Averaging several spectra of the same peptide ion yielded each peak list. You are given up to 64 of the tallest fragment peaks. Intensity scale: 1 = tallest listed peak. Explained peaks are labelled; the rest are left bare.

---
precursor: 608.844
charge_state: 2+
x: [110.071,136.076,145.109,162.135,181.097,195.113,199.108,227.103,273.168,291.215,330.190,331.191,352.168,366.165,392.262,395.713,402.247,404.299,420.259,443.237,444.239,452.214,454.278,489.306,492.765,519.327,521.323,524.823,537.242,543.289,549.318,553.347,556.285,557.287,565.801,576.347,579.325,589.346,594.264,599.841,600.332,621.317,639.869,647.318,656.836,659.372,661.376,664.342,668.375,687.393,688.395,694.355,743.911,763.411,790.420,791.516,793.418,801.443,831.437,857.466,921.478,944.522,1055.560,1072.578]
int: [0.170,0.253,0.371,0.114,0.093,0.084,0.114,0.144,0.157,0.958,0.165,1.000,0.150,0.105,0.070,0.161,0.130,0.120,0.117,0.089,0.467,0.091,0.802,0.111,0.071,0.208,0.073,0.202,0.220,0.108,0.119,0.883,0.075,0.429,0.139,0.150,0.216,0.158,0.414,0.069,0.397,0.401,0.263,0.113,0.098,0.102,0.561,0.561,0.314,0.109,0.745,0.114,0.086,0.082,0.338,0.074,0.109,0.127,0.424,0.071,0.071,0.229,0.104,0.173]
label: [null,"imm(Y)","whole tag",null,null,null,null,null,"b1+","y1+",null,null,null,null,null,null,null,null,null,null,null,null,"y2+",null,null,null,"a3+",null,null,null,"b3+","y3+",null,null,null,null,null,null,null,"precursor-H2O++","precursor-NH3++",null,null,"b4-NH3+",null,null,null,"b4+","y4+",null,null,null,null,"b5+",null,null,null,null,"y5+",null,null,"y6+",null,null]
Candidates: {"[iTRAQ4plex]-QIYDVYK[iTRAQ4plex]": "99%"}
Explained intensity: 38%; Bond coverage: 6 of 6

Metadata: Source species: Plasmodium falciparum. Which fragmentation method? HCD.